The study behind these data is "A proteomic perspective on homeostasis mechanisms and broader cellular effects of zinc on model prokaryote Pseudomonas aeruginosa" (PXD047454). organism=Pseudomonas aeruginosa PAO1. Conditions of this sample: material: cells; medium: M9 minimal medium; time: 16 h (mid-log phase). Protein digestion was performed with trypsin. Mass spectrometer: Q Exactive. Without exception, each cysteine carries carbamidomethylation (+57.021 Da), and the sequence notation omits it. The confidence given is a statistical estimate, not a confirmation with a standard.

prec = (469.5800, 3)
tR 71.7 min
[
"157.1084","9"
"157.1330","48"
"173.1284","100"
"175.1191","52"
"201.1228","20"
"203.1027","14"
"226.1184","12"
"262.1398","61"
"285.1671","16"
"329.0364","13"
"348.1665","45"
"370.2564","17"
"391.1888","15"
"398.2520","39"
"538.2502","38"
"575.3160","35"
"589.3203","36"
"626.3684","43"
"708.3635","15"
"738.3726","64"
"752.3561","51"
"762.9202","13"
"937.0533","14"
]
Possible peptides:
1) RQLLDDKFEDK, high
Modifications: none
Chemical formula: C61H99N17O21
Cleavages seen: 5 of 10
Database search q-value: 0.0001
Source protein: DNA-directed RNA polymerase subunit beta (rpoB, Q51561)
Protein's organism: Pseudomonas aeruginosa
Observed mass: 1405.718 Da
Order taken from the database: R1-Q2, L4-D5, D6-K7, F8-E9, D10-K11
Peak labels: 262.14 y2+, 538.25 y4+, 285.17 b2+, 398.25 b3+, 626.37 b5+, 370.26 a3+